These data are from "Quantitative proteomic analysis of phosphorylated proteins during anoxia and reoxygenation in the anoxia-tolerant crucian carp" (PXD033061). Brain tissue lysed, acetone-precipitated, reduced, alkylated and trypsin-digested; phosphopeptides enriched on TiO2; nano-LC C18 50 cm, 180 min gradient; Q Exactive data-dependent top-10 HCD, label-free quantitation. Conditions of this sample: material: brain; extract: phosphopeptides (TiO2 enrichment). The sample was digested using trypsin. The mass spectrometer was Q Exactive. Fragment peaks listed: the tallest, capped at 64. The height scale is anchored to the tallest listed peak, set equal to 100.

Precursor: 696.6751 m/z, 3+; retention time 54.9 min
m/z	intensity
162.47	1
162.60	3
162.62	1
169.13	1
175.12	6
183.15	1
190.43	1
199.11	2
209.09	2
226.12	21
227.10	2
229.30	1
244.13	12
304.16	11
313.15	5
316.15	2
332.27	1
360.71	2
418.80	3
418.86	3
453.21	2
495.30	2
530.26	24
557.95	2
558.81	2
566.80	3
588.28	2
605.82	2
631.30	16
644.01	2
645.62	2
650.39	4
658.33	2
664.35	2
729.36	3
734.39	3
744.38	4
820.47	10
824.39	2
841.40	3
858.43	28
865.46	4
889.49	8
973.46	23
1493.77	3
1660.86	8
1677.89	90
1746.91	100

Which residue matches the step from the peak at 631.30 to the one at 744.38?
A difference of 113.08 is observed; it matches leucine or isoleucine (L/I), residue mass 113.08.

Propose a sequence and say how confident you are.
DKS[+79.9663]PIRQPIDNLTPEER
Probability: 99%
Other possibilities: nothing close

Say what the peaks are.
175.12 (y1), 199.11 (TP internal), 226.12 (b2-18), 227.10 (b2-17), 244.13 (b2), 304.16 (y2), 313.15 (b3-98), 316.15 (y5(2+)), 453.21 (b7(2+)), 495.30 (PIRQ internal), 530.26 (y4), 566.80 (b10-98(2+)), 631.30 (y5), 658.33 (y16(3+)), 729.36 (b12(2+)), 734.39 (y12(2+)), 744.38 (y6), 841.40 (y7-17), 858.43 (y7), 973.46 (y8), 1660.86 (y14-17), 1677.89 (y14), 1746.91 (y15-98)